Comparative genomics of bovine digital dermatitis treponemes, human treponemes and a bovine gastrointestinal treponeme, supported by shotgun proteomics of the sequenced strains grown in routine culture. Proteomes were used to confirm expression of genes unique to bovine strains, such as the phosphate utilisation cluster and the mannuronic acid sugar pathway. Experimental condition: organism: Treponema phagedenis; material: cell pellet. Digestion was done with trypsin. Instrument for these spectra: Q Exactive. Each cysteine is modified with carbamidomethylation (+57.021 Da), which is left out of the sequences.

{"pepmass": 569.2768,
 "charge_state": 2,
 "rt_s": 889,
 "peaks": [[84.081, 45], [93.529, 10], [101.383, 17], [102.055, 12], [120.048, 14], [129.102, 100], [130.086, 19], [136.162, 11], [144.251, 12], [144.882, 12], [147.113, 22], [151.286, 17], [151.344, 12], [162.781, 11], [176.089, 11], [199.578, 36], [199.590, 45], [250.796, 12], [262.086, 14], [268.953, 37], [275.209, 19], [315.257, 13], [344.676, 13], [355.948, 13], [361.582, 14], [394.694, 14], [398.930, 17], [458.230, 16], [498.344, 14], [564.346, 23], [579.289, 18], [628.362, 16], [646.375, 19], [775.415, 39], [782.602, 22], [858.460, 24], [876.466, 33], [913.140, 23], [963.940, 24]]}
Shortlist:
1. GGM[Oxidation]TEEEIKK, 0.99
Formula: C46H80N12O19S | Calculated monoisotopic mass: 1136.5383 Da | Cleavages seen: 5 of 9 | Order not shown by the fragments: G1-M3, E6-I8
What each peak is: K-NH3 immonium (84.081) | E immonium (102.055) | y1-H2O+ (129.102) | y1-NH3+ (130.086) | y1+ (147.113) | b3+ (262.086) | y2+ (275.209) | y5-H2O+ (628.362) | y5+ (646.375) | y6+ (775.415) | y7-H2O+ (858.460) | y7+ (876.466)